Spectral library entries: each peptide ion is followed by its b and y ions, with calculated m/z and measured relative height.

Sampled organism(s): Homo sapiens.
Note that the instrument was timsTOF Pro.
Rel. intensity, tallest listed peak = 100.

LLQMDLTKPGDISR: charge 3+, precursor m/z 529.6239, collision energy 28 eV
355.234:26 <b3>
375.235:19 <y3>
386.719:22 <y7^2+>
437.243:25 <y8^2+>
490.262:12 <y4>
493.785:30 <y9^2+>
547.283:16 <y5>
551.299:21 <y10^2+>
601.301:9 <b5>
616.819:20 <y11^2+>
644.336:100 <y6>
680.848:46 <y12^2+>
714.385:12 <b6>
737.390:31 <y13^2+>
772.431:51 <y7>
873.479:20 <y8>
986.563:17 <y9>
1101.590:11 <y10>
1232.630:11 <y11>

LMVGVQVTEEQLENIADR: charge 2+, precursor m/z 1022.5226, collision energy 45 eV
361.183:56 <y3>
401.222:100 <b4>
474.267:23 <y4>
500.290:34 <b5>
588.310:44 <y5>
628.349:33 <b6>
727.417:47 <b7>
957.507:44 <b9>
958.495:34 <y8>
1086.550:26 <b10>
1087.538:30 <y9>
1317.628:31 <y11>
1544.755:24 <y13>

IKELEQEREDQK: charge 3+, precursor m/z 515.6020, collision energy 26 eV
519.241:24 <y4>
531.247:47 <y8^2+>
587.789:35 <y9^2+>
613.356:21 <b5>
635.817:61 <b10^2+>
652.310:100 <y10^2+>
675.342:27 <y5>
699.847:35 <b11^2+>
716.357:51 <y11^2+>
804.385:16 <y6>
1061.486:15 <y8>

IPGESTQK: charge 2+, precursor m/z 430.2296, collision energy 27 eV
275.171:57 <y2>
376.219:61 <y3>
463.251:58 <y4>
585.288:100 <b6>
592.294:48 <y5>
649.315:93 <y6>
746.368:73 <y7>